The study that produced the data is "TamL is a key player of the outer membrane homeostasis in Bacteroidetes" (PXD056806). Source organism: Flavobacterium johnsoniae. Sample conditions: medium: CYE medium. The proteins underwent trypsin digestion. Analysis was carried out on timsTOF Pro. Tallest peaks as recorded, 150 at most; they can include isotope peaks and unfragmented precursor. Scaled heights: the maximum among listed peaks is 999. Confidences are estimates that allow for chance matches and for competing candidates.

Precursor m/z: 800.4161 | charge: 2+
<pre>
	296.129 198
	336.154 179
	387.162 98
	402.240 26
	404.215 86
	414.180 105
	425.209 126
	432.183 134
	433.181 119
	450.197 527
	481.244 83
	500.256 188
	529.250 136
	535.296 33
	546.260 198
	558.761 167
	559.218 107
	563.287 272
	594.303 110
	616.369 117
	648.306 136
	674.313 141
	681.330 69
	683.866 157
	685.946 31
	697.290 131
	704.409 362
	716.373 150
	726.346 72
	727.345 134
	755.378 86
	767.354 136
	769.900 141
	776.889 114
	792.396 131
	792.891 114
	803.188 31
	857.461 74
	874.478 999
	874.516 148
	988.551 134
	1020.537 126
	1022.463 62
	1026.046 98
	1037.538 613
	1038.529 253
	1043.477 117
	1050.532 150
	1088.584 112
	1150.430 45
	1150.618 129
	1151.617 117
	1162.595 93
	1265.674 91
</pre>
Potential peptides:
#1 SFTNIYGNSTLNLR [0.90]
Calculated mass: 1598.8053 Da | Error: +7.7 ppm | Explained intensity: 41% | Protein: isocitrate dehydrogenase (NADP(+)) (SAMN05444388_10680, A0A1M5PWA5) | Residues: 323-336 | Organism: Flavobacterium johnsoniae | Observed mass: 1598.818 Da
Peak assignments: 336.154 (b_3), 402.240 (y_3), 432.183 (b_4-H2O), 450.197 (b_4), 546.260 (b_5-NH3), 563.287 (b_5), 616.369 (y_5), 726.346 (b_6), 857.461 (y_8-NH3), 874.478 (y_8), 1037.538 (y_9), 1150.618 (y_10), 1151.617 (y_10 iso1)